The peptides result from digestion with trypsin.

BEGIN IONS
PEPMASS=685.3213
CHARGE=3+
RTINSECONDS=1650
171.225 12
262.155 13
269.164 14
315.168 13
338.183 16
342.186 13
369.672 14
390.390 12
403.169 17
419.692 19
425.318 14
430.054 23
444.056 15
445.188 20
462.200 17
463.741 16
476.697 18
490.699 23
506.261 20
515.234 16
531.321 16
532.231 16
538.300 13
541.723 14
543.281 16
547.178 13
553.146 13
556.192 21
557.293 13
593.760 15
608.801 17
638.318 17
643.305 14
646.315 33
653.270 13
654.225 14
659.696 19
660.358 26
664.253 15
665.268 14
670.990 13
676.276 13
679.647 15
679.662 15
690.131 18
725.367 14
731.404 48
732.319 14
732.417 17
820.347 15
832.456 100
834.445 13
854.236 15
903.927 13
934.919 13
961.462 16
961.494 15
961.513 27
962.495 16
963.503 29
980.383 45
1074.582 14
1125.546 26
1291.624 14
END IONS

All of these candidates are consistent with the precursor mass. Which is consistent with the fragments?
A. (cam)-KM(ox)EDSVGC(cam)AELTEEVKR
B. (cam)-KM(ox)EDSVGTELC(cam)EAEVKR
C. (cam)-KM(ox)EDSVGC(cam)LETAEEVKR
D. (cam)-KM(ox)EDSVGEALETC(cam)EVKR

C, that is, (cam)-KM(ox)EDSVGC(cam)LETAEEVKR. The b and y ion matches total 11 for A, 8 for B, 14 for C and 7 for D.

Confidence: 85%
Fragment annotation: b3+ = 462.20 | b8++ = 490.70 | y4+ = 531.32 | y10-H2O++ = 608.80 | y11++ = 646.32 | b11-H2O++ = 653.27 | y5+ = 660.36 | b5+ = 664.25 | parent-NH3+++ = 679.65 | y6+ = 731.40 | b7+ = 820.35 | y7+ = 832.46 | y16++ = 934.92 | y8+ = 961.49 | y8+ 13C = 962.50 | b8+ = 980.38 | y9+ = 1074.58 | y11+ = 1291.62